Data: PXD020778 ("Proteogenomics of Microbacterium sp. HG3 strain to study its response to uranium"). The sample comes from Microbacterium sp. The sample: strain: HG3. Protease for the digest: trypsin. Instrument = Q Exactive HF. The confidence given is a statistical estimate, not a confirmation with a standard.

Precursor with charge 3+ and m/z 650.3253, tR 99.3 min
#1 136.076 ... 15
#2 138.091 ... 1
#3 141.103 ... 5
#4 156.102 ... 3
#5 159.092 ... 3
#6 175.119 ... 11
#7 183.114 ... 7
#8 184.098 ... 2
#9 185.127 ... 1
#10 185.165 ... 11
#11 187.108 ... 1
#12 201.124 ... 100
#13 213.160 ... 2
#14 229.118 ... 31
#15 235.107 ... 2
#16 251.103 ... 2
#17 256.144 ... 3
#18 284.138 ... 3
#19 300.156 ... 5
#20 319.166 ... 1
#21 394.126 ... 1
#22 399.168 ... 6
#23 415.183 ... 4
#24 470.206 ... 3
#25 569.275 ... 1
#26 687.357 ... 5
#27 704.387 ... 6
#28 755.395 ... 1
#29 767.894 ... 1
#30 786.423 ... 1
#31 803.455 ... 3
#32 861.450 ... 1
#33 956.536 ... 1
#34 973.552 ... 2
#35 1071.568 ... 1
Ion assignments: [(136.076, "immonium Y"), (159.092, "immonium W"), (175.119, "y1"), (185.127, "LA internal"), (201.124, "a2"), (229.118, "b2"), (256.144, "PW-CO internal"), (284.138, "PW internal"), (300.156, "b3"), (399.168, "PWD internal"), (415.183, "b4"), (470.206, "PWDA internal"), (569.275, "PWDAV internal"), (687.357, "y5-NH3"), (704.387, "y5"), (767.894, "y12++"), (786.423, "y6-NH3"), (803.455, "y6"), (956.536, "y8-NH3"), (973.552, "y8"), (1071.568, "y9-NH3")]
Proposed sequence: DLADYPWDAVVPFRER
Conf.: 90%
Elemental formula: C90H129N23O26 | Monoisotopic mass: 1947.9479 Da | Precursor error: +3.2 ppm | Backbone bonds with an ion: 7 of 15 | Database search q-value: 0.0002 | Order taken from the database: D1-L2, Y5-D8, A9-V10, P12-E15